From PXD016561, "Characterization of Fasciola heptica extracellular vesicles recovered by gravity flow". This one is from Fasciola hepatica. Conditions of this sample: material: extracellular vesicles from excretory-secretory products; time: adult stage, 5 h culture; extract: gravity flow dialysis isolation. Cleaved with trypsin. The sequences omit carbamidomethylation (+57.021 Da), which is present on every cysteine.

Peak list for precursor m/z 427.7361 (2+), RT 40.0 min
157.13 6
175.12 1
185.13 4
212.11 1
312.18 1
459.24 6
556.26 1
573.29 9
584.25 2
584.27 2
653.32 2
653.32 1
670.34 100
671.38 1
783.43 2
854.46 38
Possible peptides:
- ALPNFHR: 99%
Modifications: none
Formula: C39H59N13O9
Monoisotopic mass: 853.4559 Da
Precursor mass error: +2.1 ppm
Matched intensity: 96%
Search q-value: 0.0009
Organism: Fasciola hepatica
Neutral mass: 853.458 Da
Fragment matches:
175.12	y1 +R
312.18	y2 +H
459.24	y3 +F
573.29	y4 +N
670.34	y5 +P
783.43	y6 +L
185.13	b2 +AL
556.26	y4-NH3
653.32	y5-NH3
157.13	a2
854.46	p